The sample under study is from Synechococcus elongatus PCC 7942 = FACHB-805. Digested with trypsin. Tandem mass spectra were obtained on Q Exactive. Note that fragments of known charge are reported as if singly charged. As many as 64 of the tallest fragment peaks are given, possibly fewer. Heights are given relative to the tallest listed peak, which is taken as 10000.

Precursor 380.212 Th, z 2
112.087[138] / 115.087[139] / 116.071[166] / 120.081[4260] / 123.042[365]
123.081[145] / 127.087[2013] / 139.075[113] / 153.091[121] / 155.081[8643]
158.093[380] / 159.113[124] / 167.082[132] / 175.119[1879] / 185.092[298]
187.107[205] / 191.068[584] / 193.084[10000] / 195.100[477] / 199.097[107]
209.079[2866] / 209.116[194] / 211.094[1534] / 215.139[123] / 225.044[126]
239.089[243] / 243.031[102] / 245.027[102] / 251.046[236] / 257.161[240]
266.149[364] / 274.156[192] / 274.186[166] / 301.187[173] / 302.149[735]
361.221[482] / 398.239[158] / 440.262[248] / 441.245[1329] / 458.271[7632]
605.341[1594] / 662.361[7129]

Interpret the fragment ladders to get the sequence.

Taking the precursor at m/z 380.212 with its charge of 2+, we get a neutral mass of 758.409 Da.

y series, C-terminal end first, starting from the mass of water plus a proton (19.018):
y1 175.119: +156.101 = R
y2 274.186: +99.067 = V
y3 361.221: +87.035 = S
y4 458.271: +97.050 = P
y5 605.341: +147.070 = F
y6 662.361: +57.020 = G
Whole peptide (MH+) minus the last y ion: 97.06 = P

The b ladder begins at 1.007 (a proton) and is read from the N-terminus:
b2 155.081: +154.074 = a gap consistent with G + P
b3 302.149: +147.068 = F

The peptide that matches is PGFPSVR, with a calculated mass of 758.408 Da.

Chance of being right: 99%
Marked peaks:
| m/z | ion |
|---|---|
| 155.08 | b2 |
| 458.27 | y4 |
| 662.36 | y6 |
| 120.08 | imm F |
| 127.09 | a2 |
| 175.12 | y1 |
| 605.34 | y5 |
| 441.25 | y4-NH3 |
| 302.15 | b3 |
| 361.22 | y3 |
| 158.09 | y1-NH3 |
| 185.09 | int(PS) |
| 440.26 | y4-H2O |
| 257.16 | y2-NH3 |
| 187.11 | int(SV) |
| 274.16 | a3 |
| 274.19 | y2 |
| 112.09 | imm R-NH3 |
| 167.08 | int(PS-H2O) |
| 159.11 | int(SV-CO) |